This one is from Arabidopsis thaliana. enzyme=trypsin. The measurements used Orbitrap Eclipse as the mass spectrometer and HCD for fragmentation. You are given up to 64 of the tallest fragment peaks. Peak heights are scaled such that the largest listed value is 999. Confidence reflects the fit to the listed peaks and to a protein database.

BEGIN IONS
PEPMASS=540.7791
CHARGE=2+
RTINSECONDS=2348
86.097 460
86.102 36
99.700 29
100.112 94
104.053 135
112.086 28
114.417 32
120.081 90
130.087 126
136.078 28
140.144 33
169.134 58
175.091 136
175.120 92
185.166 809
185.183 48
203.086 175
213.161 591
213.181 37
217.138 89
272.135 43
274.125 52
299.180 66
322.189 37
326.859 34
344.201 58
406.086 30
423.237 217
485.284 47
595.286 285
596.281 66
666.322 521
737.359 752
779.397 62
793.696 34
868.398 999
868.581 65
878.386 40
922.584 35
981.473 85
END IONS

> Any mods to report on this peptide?
No.

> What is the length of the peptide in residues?
Number of residues: 10.

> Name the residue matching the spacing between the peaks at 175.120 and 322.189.
Spacing 147.069 -> phenylalanine (F), residue mass 147.068.

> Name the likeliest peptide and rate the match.
VLMAAGDTFR (99%)

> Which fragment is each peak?
* 86.097 = imm(L/I)
* 104.053 = imm(M)
* 112.086 = imm(R-NH3)
* 120.081 = imm(F)
* 175.091 = internal MA-CO
* 175.120 = y1
* 185.166 = a2
* 203.086 = internal MA
* 213.161 = b2
* 274.125 = internal MAA
* 322.189 = y2
* 344.201 = b3
* 423.237 = y3
* 595.286 = y5
* 666.322 = y6
* 737.359 = y7
* 868.398 = y8